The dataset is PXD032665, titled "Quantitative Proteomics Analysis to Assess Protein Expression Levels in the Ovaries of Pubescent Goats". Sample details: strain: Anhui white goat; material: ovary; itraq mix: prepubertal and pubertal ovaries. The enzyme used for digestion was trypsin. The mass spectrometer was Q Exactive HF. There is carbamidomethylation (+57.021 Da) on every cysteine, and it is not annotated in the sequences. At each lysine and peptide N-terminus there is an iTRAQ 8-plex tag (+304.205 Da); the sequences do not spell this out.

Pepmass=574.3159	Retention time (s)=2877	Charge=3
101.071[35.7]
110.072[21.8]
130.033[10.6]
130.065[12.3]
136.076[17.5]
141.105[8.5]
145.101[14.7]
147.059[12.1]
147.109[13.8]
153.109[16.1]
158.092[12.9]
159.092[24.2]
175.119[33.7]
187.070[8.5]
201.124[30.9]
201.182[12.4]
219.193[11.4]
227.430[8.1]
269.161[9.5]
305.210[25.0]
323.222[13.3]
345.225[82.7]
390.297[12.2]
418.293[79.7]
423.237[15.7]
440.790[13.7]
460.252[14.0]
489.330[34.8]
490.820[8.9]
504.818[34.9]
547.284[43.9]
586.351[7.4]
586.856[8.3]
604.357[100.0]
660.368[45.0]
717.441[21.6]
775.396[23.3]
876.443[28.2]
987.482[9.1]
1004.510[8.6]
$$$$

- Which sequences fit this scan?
  IAN(+0.98)LQTDLSDGLR
Reliability: 99%

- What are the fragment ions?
  604.357 is b3, 345.225 is y3, 418.293 is b1, 660.368 is y6, 547.284 is y5, 101.071 is immonium Q, 489.330 is b2, 175.119 is y1, 201.124 is int LS, 876.443 is y8, 305.210 is intact tag, 775.396 is y7, 717.441 is b4, 460.252 is y4, 158.092 is y1-NH3, 390.297 is a1, 987.482 is y9-NH3, 1004.510 is y9, 187.070 is int AN(+0.98), 586.351 is b3-H2O